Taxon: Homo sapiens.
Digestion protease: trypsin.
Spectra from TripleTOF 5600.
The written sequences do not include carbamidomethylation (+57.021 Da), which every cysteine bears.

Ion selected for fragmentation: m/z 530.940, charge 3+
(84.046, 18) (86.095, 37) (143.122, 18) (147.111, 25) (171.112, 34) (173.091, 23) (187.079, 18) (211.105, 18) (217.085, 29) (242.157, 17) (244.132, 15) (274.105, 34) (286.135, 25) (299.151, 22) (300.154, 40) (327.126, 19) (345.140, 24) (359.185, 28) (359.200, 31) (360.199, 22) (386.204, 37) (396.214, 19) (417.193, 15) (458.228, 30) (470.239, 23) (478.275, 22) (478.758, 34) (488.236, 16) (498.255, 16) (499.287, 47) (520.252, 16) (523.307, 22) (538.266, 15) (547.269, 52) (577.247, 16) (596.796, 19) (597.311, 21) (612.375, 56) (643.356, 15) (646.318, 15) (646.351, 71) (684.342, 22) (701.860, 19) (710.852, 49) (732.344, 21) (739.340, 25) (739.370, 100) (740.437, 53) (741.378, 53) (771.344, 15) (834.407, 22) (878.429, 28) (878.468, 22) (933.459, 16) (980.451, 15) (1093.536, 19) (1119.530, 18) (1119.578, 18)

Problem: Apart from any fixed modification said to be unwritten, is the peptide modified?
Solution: No, none to report.

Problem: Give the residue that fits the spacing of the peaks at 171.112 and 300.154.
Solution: The distance between the peaks is 129.042, which fits the residue mass of glutamate (E), 129.043.

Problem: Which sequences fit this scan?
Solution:
1. LGEVVNTHGPVEPDK [0.99]

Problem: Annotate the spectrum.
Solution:
mz,ion
86.095,Imm-L/I
147.111,y1
171.112,b2
244.132,y2-H2O
300.154,b3
488.236,y4
538.266,y10-H2O++
547.269,y10++
596.796,y11++
701.860,y13-H2O++
710.852,y13++
739.370,y14++
741.378,y7
878.429,y8
1093.536,y10